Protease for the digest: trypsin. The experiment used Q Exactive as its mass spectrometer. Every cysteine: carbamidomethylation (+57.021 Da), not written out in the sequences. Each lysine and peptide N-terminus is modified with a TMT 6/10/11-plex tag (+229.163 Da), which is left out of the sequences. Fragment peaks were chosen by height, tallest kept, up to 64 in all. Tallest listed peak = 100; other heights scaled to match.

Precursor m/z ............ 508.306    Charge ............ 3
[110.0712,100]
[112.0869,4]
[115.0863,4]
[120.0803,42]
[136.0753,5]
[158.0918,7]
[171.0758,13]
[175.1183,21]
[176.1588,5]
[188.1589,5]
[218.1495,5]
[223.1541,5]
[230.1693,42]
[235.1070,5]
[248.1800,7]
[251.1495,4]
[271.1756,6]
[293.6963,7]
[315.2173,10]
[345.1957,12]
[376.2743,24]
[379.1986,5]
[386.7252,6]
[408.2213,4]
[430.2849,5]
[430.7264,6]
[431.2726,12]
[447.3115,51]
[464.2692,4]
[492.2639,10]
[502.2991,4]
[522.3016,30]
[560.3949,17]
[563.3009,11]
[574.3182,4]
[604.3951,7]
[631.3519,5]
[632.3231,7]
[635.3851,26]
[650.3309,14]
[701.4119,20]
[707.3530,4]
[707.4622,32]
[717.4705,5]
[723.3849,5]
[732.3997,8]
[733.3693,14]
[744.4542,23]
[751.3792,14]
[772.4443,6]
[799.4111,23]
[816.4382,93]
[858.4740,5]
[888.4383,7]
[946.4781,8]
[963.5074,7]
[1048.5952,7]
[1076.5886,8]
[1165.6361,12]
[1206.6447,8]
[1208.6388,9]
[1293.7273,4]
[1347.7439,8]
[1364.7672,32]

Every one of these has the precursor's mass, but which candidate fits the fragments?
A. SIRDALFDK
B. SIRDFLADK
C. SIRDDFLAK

C, i.e. SIRDDFLAK. b and y ion matches: 7 for A, 5 for B and 11 for C.

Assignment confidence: firm
Explained peaks:
mz,ion
112.0869,R-NH3 immonium
120.0803,F immonium
230.1693,intact tag
293.6963,b3 2+
376.2743,y1
430.2849,b2
447.3115,y2
502.2991,p-H2O 3+
560.3949,y3
574.3182,b8 2+
701.4119,b4
707.4622,y4
799.4111,b5-NH3
816.4382,b5
946.4781,b6-NH3
963.5074,b6
1048.5952,a7
1076.5886,b7